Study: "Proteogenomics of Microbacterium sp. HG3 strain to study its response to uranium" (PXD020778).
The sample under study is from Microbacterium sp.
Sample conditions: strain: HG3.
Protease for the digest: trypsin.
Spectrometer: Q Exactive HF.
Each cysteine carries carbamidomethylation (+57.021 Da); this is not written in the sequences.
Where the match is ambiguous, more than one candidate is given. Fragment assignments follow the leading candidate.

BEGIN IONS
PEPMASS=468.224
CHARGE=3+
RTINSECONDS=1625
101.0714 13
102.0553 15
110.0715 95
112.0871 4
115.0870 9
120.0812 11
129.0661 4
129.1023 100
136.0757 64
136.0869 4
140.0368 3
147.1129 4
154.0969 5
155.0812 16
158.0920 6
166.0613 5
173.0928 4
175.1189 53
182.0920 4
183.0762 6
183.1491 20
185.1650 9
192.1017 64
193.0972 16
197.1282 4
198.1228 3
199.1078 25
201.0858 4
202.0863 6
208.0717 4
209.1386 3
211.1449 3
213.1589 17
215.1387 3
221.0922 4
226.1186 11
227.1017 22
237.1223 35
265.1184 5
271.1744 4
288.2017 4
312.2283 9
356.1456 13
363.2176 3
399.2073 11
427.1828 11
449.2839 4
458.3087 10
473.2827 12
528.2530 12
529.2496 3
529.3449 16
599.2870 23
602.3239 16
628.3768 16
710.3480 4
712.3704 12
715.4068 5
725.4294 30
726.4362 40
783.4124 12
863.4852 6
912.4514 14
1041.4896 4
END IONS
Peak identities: immonium H (110.0715), immonium Y (136.0757), y1 (175.1189), a2 (237.1223), y5 (599.2870), immonium E (102.0553), y8 (912.4514), internal-PEE (356.1456), y6 (712.3704), y4 (528.2530), y7 (783.4124), y3 (399.2073), internal-PEEA (427.1828), y1-NH3 (158.0920), b2 (265.1184), immonium R-NH3 (112.0871), y9 (1041.4896)
Suggested sequence: YTPEEALAESHR
Conf.: 99%
Also possible: -
Mods: none; Chemical formula: C60H91N17O22; Cleavages seen: 9 of 11; Neutral mass: 1401.650 Da; Order not fixed by the main ion series: Y1-T2, S10-H11